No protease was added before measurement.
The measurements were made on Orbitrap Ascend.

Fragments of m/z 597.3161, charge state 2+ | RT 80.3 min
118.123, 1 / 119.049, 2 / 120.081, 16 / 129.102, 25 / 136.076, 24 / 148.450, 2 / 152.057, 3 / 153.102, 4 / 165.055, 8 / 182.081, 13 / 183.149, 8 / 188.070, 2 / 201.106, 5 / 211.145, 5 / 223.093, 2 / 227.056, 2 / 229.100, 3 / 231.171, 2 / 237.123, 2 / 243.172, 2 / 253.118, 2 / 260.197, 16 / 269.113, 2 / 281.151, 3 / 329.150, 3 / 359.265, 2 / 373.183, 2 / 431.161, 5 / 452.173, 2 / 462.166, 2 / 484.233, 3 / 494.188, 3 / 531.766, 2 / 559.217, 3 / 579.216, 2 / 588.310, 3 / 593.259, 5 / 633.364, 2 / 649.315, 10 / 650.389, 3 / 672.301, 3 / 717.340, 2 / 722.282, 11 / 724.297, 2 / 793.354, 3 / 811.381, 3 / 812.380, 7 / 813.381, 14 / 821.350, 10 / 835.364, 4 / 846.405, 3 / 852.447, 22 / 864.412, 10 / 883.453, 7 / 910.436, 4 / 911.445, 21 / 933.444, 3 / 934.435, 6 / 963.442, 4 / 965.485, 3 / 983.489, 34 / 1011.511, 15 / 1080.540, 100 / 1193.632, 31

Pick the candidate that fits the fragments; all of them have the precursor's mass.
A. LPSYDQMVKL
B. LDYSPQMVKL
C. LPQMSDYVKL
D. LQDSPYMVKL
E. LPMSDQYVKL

Best fit: E
b and y ions matched in the spectrum: 8 for A, 6 for B, 9 for C, 6 for D and 11 for E.

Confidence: 99%
Fragment matches:
- y_2, 260.197
- y_3, 359.265
- y_5, 650.389
- y_7, 852.447
- y_8, 983.489
- y_9, 1080.540
- b_2, 211.145
- b_6, 672.301
- b_7, 835.364
- b_8, 934.435
- b_9++, 531.766
- y_2-NH3, 243.172
- y_5-NH3, 633.364
- y_8-H2O, 965.485
- a_2, 183.149
- precursor-H2O++, 588.310
- precursor, 1193.632
- internal-PM-CO, 201.106
- internal-PM, 229.100
- internal-PMSD, 431.161
- internal-MSDQ, 462.166
- internal-SDQY, 494.188
- internal-PMSDQ, 559.217
- internal-PMSDQY, 722.282
- imm. Y, 136.076